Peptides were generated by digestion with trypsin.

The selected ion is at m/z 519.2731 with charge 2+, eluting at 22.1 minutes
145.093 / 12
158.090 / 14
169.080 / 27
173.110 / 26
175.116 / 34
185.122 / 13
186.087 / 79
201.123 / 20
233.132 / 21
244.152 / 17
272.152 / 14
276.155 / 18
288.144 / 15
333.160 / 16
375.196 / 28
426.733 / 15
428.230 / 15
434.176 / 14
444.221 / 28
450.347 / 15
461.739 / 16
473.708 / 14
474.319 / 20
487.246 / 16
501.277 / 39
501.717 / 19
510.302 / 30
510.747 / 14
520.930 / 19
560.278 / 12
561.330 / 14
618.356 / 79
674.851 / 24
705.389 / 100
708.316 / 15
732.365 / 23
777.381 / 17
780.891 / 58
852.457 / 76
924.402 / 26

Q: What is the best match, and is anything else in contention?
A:
- ANFSGSVVTR 99%

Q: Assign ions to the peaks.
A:
158.09: a2
175.12: y1
186.09: b2
333.16: b3
426.73: y8^2
561.33: y5
618.36: y6
705.39: y7
852.46: y8

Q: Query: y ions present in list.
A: y1, y5, y6, y7 and y8.

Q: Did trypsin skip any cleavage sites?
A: There are none.

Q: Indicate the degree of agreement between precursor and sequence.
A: The calculated m/z equals 519.2724; accordingly, the error equals +1.4 ppm.

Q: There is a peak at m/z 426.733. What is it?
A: m/z 426.733 is y8^2: the last 8 residues (FSGSVVTR), charge 2+.